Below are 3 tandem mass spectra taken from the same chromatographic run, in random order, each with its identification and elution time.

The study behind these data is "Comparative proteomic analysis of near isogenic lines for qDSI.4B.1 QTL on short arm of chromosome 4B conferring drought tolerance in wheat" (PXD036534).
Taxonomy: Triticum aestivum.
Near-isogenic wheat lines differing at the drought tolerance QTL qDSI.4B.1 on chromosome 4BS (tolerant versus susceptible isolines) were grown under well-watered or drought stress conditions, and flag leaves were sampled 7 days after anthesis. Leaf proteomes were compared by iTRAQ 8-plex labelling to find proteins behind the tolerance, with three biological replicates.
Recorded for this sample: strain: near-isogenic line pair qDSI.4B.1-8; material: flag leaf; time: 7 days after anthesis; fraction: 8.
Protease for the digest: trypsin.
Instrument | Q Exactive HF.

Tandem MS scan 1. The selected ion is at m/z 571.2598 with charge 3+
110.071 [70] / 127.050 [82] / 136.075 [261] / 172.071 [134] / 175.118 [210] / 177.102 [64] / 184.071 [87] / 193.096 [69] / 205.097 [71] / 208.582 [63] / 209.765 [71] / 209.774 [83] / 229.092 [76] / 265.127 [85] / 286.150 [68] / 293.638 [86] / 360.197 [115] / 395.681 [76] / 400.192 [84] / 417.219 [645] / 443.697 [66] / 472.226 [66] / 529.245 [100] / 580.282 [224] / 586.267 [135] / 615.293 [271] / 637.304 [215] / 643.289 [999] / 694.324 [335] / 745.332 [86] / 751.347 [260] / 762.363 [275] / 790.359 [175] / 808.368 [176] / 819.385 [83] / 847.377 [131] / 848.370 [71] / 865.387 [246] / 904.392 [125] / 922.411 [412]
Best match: RSGGGGGGGFGGGGGGYGGQR (prob. 99%)
Fragment assignments:
136.075  Y immonium
172.071  int. GGG
175.118  y1
177.102  int. GF-28
205.097  int. GF
229.092  int. GGGG
265.127  b7^2
286.150  y2-17
293.638  b8^2
360.197  y3
395.681  b10^2
400.192  y4-17
417.219  y4
443.697  b12-18^2
472.226  b6
529.245  b7
580.282  y5
586.267  b8
615.293  a9
637.304  y6
643.289  b9
694.324  y7
751.347  y8
762.363  a10
790.359  b10
808.368  y9
819.385  a11
847.377  b11
848.370  y10-17
865.387  y10
904.392  b12
922.411  y11
tR = 16.8 min

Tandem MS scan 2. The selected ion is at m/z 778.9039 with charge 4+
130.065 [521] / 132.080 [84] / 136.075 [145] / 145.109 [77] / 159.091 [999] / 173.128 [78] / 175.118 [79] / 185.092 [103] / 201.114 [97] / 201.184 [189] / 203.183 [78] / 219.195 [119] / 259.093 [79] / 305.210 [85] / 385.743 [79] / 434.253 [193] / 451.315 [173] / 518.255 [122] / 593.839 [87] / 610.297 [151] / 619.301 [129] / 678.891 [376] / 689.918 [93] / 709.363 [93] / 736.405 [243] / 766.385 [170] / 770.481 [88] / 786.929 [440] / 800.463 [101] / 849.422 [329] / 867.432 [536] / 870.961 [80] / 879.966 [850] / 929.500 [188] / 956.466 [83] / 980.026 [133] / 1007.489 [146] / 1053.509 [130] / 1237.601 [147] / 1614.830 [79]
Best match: [iTRAQ8plex]-ESSTGTWTTVWTDGLTSLDRYK[iTRAQ8plex] (prob. 99%)
Fragment assignments:
136.075  Y immonium
159.091  W immonium
305.210  whole tag
385.743  y3^2
434.253  b1
451.315  y1
593.839  y7^2
678.891  y9^2
709.363  b4
736.405  y10^2
766.385  b5
770.481  y3
786.929  y11^2
849.422  b6-18
867.432  b6
870.961  y12-18^2
879.966  y12^2
929.500  y13^2
980.026  y14^2
1053.509  b7
1237.601  b9-18
tR = 73.4 min

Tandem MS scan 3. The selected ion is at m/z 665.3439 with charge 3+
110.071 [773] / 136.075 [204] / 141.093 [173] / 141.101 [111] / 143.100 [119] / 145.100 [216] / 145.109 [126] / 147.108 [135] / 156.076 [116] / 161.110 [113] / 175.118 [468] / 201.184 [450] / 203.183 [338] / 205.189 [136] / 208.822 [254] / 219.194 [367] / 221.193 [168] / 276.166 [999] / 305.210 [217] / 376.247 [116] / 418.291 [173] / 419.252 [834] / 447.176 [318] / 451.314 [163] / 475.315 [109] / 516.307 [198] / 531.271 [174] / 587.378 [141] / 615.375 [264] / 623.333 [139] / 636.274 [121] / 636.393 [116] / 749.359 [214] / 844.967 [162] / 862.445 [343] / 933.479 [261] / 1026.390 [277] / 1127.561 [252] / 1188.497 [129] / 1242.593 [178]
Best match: [iTRAQ8plex]-NPVHN[Deamidated]GHALLMNDTR (prob. 99%)
Fragment assignments:
110.071  H immonium
175.118  y1
276.166  y2
305.210  whole tag
419.252  b1
447.176  int. HN[Deamidated]GH
516.307  b2
531.271  b7^2
587.378  a3
615.375  b3
623.333  b9^2
636.274  y5
749.359  y6
862.445  y7
933.479  y8
1127.561  y10
1242.593  y11
tR = 33.6 min